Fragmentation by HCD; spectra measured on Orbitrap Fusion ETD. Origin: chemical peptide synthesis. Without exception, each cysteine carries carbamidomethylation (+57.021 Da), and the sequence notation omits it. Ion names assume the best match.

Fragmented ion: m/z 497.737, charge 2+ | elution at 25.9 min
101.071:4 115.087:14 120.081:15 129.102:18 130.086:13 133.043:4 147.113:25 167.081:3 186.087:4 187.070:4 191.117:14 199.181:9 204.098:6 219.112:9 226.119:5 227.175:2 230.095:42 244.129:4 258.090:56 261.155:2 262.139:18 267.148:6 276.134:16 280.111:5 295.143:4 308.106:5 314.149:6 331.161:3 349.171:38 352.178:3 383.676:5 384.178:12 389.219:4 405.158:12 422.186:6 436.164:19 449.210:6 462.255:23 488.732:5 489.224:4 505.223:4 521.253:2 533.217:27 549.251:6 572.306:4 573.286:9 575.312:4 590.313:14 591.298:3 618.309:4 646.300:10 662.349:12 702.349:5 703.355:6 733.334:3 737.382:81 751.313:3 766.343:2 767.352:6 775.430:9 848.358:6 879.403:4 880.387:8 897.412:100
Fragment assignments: 147.113 y(1) +K; 262.139 y(2) +D; 349.171 y(3) +S; 462.255 y(4) +I; 590.313 y(5) +Q; 737.382 y(6) +F; 897.412 y(7) +C; 449.210 y(7)²⁺; 258.090 b(2) +PC; 405.158 b(3) +F; 533.217 b(4) +Q; 646.300 b(5) +I; 733.334 b(6) +S; 848.358 b(7) +D; 129.102 y(1)-H2O; 130.086 y(1)-NH3; 244.129 y(2)-H2O; 331.161 y(3)-H2O; 572.306 y(5)-H2O; 573.286 y(5)-NH3; 879.403 y(7)-H2O; 880.387 y(7)-NH3; 230.095 a(2); 505.223 a(4); 618.309 a(5); 488.732 parent-H2O²⁺; 489.224 parent-NH3²⁺; 276.134 internal FQ; 280.111 internal CF-CO; 308.106 internal CF; 389.219 internal FQI; 436.164 internal CFQ; 549.251 internal CFQI; 101.071 immonium Q; 120.081 immonium F; 133.043 immonium C(cam)
Interpretation: PCFQISDK (confidence 0.99)
Molecular formula: C43H67N11O14S
Calculated monoisotopic mass: 993.4590 Da
Intensity explained: 79%
Bond coverage: 7 of 7
Observed mass: 993.459 Da
Specificity: one end was not made by the enzyme
Residues the ladder does not order: none